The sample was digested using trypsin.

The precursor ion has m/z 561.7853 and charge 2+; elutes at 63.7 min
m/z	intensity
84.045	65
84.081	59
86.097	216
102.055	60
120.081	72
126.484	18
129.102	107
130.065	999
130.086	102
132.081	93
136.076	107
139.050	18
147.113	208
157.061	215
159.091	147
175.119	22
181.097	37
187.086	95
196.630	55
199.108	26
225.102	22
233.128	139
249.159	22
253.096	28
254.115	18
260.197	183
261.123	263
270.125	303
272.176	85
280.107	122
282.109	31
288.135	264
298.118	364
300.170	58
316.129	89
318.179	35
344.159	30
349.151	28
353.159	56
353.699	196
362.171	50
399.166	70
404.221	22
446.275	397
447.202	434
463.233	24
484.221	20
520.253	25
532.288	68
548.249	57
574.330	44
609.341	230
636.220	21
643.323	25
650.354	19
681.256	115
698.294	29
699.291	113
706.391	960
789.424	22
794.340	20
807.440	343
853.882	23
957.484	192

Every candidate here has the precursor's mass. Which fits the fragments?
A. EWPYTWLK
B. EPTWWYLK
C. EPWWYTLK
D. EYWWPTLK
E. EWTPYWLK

Candidate E: EWTPYWLK. The matched b and y ions number 6 for A, 3 for B, 2 for C, 2 for D and 9 for E.

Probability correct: 99%
Assignments: 147.113 [y1] | 260.197 [y2] | 446.275 [y3] | 609.341 [y4] | 706.391 [y5] | 353.699 [y5^2] | 807.440 [y6] | 404.221 [y6^2] | 316.129 [b2] | 129.102 [y1-H2O] | 130.086 [y1-NH3] | 789.424 [y6-H2O] | 298.118 [b2-H2O] | 399.166 [b3-H2O] | 102.055 [a1] | 288.135 [a2] | 181.097 [internal-TP-H2O] | 199.108 [internal-TP] | 233.128 [internal-PY-CO] | 261.123 [internal-PY] | 272.176 [internal-WL-CO] | 300.170 [internal-WL] | 344.159 [internal-TPY-H2O] | 362.171 [internal-TPY] | 447.202 [internal-PYW] | 463.233 [internal-YWL] | 548.249 [internal-WTPY] | 84.045 [immonium E-H2O] | 84.081 [immonium K-NH3] | 86.097 [immonium L/I] | 136.076 [immonium Y] | 159.091 [immonium W]